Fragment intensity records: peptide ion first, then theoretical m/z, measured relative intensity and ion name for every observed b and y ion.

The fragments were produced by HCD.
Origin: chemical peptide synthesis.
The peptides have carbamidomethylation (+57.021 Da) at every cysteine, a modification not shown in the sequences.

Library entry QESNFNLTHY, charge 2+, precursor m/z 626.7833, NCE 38
	(182.0812 17%) "y1"
	(258.1085 8%) "b2"
	(319.1401 100%) "y2"
	(345.1405 2%) "b3"
	(420.1878 29%) "y3"
	(533.2719 12%) "y4"
	(647.3148 13%) "y5"
	(794.3832 9%) "y6"
	(908.4261 3%) "y7"
	(995.4581 5%) "y8"

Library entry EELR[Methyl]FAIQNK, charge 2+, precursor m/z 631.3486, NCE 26
	(147.1128 23%) "y1"
	(259.0925 6%) "b2"
	(261.1557 64%) "y2"
	(380.7030 3%) "b6²⁺"
	(389.2143 24%) "y3"
	(437.2451 3%) "b7²⁺"
	(445.7640 3%) "y7²⁺"
	(501.2744 7%) "b8²⁺"
	(502.2984 100%) "y4"
	(542.2933 7%) "b4"
	(558.2958 6%) "b9²⁺"
	(566.8273 16%) "y9²⁺"
	(573.3355 4%) "y5"
	(689.3617 4%) "b5"
	(720.4039 9%) "y6"
	(760.3988 26%) "b6"
	(873.4828 77%) "b7"
	(890.5207 4%) "y7"
	(1001.5414 84%) "b8"
	(1003.6047 3%) "y8"
	(1115.5844 32%) "b9"

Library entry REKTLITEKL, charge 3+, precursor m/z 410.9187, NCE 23
	(132.1019 24%) "y1"
	(258.1505 18%) "b4²⁺"
	(260.1969 24%) "y2"
	(302.1892 12%) "y5²⁺"
	(314.6925 29%) "b5²⁺"
	(371.2345 35%) "b6²⁺"
	(389.2395 12%) "y3"
	(414.2459 53%) "b3"
	(486.2797 12%) "b8²⁺"
	(490.2871 100%) "y4"
	(515.2936 18%) "b4"
	(550.3271 59%) "b9²⁺"
	(603.3712 65%) "y5"
	(628.3777 24%) "b5"
	(716.4553 12%) "y6"
	(741.4617 6%) "b6"
	(971.5520 12%) "b8"

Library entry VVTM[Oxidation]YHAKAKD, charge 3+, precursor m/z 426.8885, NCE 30
	(134.0448 5%) "y1"
	(199.1441 26%) "b2"
	(262.1397 20%) "y2"
	(333.1768 12%) "y3"
	(335.1876 7%) "y6²⁺"
	(416.7192 13%) "y7²⁺"
	(461.2718 9%) "y4"
	(490.2369 19%) "y8²⁺"
	(509.2629 25%) "b9²⁺"
	(540.7607 100%) "y9²⁺"
	(590.2950 32%) "y10²⁺"
	(669.3679 19%) "y6"
	(832.4312 23%) "y7"
	(979.4666 3%) "y8"

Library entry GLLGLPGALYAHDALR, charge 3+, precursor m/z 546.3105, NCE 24
	(171.1128 8%) "b2"
	(284.1969 5%) "b3"
	(341.2183 7%) "b4"
	(454.3024 5%) "b5"
	(474.2671 1%) "y4"
	(543.7881 2%) "y10²⁺"
	(592.3146 100%) "y11²⁺"
	(611.3260 2%) "y5"
	(648.8566 7%) "y12²⁺"
	(677.3673 29%) "y13²⁺"
	(682.3631 3%) "y6"
	(733.9094 18%) "y14²⁺"
	(845.4265 3%) "y7"
	(958.5105 1%) "y8"
	(1183.6218 1%) "y11"

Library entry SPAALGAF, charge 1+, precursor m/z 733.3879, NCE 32
	(166.0863 9%) "y1"
	(185.0921 11%) "b2"
	(237.1234 5%) "y2"
	(256.1292 54%) "b3"
	(327.1663 100%) "b4"
	(440.2504 30%) "b5"
	(497.2718 14%) "b6"
	(568.3090 14%) "b7"

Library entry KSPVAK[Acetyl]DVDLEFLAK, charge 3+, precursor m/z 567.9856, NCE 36
	(147.1128 21%) "y1"
	(157.0972 2%) "b3²⁺"
	(216.1343 11%) "b2"
	(218.1499 50%) "y2"
	(242.1499 24%) "b5²⁺"
	(327.2027 14%) "b6²⁺"
	(331.2340 34%) "y3"
	(360.7182 2%) "y6²⁺"
	(384.7162 7%) "b7²⁺"
	(412.2554 22%) "b4"
	(478.3024 55%) "y4"
	(483.2926 29%) "b5"
	(607.3450 47%) "y5"
	(653.3981 22%) "b6"
	(720.4291 47%) "y6"
	(768.4250 91%) "b7"
	(835.4560 100%) "y7"
	(867.4935 2%) "b8"
	(934.5244 17%) "y8"
	(982.5204 24%) "b9"
	(1049.5514 24%) "y9"
	(1224.6471 4%) "b11"

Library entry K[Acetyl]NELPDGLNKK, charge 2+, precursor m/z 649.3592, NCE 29
	(147.1128 6%) "y1"
	(275.2078 4%) "y2"
	(285.1557 42%) "b2"
	(389.2507 7%) "y3"
	(414.1983 57%) "b3"
	(527.2824 20%) "b4"
	(559.3562 19%) "y5"
	(564.3064 3%) "y10²⁺"
	(674.3832 4%) "y6"
	(739.3621 3%) "b6"
	(771.4359 100%) "y7"
	(796.3835 1%) "b7"
	(884.5200 25%) "y8"
	(909.4677 1%) "b8"
	(1013.5626 24%) "y9"
	(1127.6055 13%) "y10"

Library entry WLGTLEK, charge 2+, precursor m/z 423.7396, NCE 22
	(147.1128 6%) "y1"
	(276.1554 4%) "y2"
	(300.1707 19%) "b2"
	(389.2395 3%) "y3"
	(490.2871 5%) "y4"
	(547.3086 100%) "y5"
	(660.3926 41%) "y6"

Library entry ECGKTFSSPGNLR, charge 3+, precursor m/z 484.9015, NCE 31
	(175.1190 7%) "y1"
	(278.6637 79%) "y5²⁺"
	(288.2030 2%) "y2"
	(290.0805 3%) "b2"
	(322.1797 6%) "y6²⁺"
	(402.2459 6%) "y3"
	(459.2674 40%) "y4"
	(553.8013 2%) "y10²⁺"
	(556.3202 100%) "y5"
	(582.3120 6%) "y11²⁺"
	(643.3522 17%) "y6"
	(662.3273 4%) "y12²⁺"
	(723.3130 1%) "b6"
	(730.3842 13%) "y7"
	(877.4526 5%) "y8"
	(897.3771 1%) "b8"
	(978.5003 5%) "y9"

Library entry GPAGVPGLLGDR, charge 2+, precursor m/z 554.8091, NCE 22
	(155.0815 3%) "b2"
	(175.1190 1%) "y1"
	(226.1186 6%) "b3"
	(283.1401 4%) "b4"
	(347.1674 2%) "y3"
	(382.2085 70%) "b5"
	(460.2514 2%) "y4"
	(526.2984 2%) "y11²⁺"
	(630.3569 2%) "y6"
	(727.4097 100%) "y7"
	(826.4781 2%) "y8"
	(883.4996 6%) "y9"
	(954.5367 3%) "y10"

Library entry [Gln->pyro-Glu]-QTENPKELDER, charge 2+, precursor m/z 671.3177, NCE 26
	(175.1190 9%) "y1"
	(213.0870 2%) "b2"
	(304.1616 100%) "y2"
	(342.1296 4%) "b3"
	(395.2087 2%) "y6²⁺"
	(419.1885 7%) "y3"
	(443.7351 26%) "y7²⁺"
	(456.1725 6%) "b4"
	(500.7565 13%) "y8²⁺"
	(532.2725 13%) "y4"
	(565.2778 2%) "y9²⁺"
	(661.3151 22%) "y5"
	(789.4101 5%) "y6"
	(810.3629 8%) "b7"
	(886.4629 23%) "y7"
	(923.4469 4%) "b8"
	(1038.4739 64%) "b9"
	(1167.5165 2%) "b10"

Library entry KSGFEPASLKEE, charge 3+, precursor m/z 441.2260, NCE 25
	(148.0604 4%) "y1"
	(216.1343 2%) "b2"
	(259.6447 2%) "y4²⁺"
	(275.1370 6%) "b5²⁺"
	(277.1030 1%) "y2"
	(303.1607 7%) "y5²⁺"
	(323.6634 14%) "b6²⁺"
	(359.1819 2%) "b7²⁺"
	(387.2056 59%) "y7²⁺"
	(402.6980 1%) "b8²⁺"
	(405.1980 22%) "y3"
	(420.2242 26%) "b4"
	(518.2820 14%) "y4"
	(549.2667 100%) "b5"
	(605.3141 56%) "y5"
	(646.3195 1%) "b6"
	(676.3512 14%) "y6"
	(717.3566 7%) "b7"
	(773.4039 11%) "y7"
	(804.3887 1%) "b8"

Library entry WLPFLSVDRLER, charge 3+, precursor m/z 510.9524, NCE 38
	(175.1190 25%) "y1"
	(287.1770 7%) "y4²⁺"
	(300.1707 4%) "b2"
	(394.2247 1%) "y6²⁺"
	(417.2456 5%) "y3"
	(437.7407 7%) "y7²⁺"
	(494.2827 19%) "y8²⁺"
	(567.8170 26%) "y9²⁺"
	(573.3467 6%) "y4"
	(616.3433 100%) "y10²⁺"
	(672.8853 6%) "y11²⁺"
	(874.4741 2%) "y7"
	(987.5582 2%) "y8"